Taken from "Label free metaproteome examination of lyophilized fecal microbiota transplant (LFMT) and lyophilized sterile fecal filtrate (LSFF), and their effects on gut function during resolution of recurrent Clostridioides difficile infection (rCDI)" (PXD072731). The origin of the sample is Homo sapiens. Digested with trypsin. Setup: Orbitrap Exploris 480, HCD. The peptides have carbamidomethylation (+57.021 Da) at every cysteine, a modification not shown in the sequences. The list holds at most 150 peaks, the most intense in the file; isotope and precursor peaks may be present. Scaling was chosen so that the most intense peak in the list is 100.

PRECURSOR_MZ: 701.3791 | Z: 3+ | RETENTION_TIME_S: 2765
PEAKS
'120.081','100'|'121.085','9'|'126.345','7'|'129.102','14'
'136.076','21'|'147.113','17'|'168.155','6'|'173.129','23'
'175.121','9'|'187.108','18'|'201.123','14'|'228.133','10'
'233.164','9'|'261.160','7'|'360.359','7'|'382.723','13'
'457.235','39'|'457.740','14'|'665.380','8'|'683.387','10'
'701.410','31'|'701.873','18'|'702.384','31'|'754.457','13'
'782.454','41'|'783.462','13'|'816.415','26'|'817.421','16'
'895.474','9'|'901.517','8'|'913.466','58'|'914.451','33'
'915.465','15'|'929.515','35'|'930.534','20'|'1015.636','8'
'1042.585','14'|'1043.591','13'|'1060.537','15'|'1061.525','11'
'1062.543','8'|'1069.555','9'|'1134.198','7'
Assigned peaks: 147.113 [y1+ +K], 816.415 [y7+], 913.466 [y8+ +P], 457.235 [y8++], 1060.537 [y9+ +F], 683.387 [b7+], 782.454 [b8+ +V], 929.515 [b9+ +F], 129.102 [y1-H2O+], 665.380 [b7-H2O+], 382.723 [b8-H2O++], 754.457 [a8+], 173.129 [internal TV-CO], 187.108 [internal SV], 201.123 [internal TV], 233.164 [internal FI-CO], 261.160 [internal FI], 120.081 [F immonium], 121.085 [F immonium M+1], 457.740 [y8++ M+1], 783.462 [b8+ M+1], 817.421 [y7+ M+1]
Potential peptides:
1. RTVAAPSVFIFPPSDEQLK [90%]
PTMs: none
Chemical formula: C97H152N24O28
Calculated monoisotopic mass: 2101.1208 Da
Precursor error: -2.5 ppm
Intensity explained: 63%
Cleavages seen: 7 of 18
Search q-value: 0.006
Source protein: Immunoglobulin kappa constant (IGKC, P01834)
Position in protein: 1-19
Neutral mass: 2101.115 Da
Order not shown by the fragments: R1-S7, P13-L18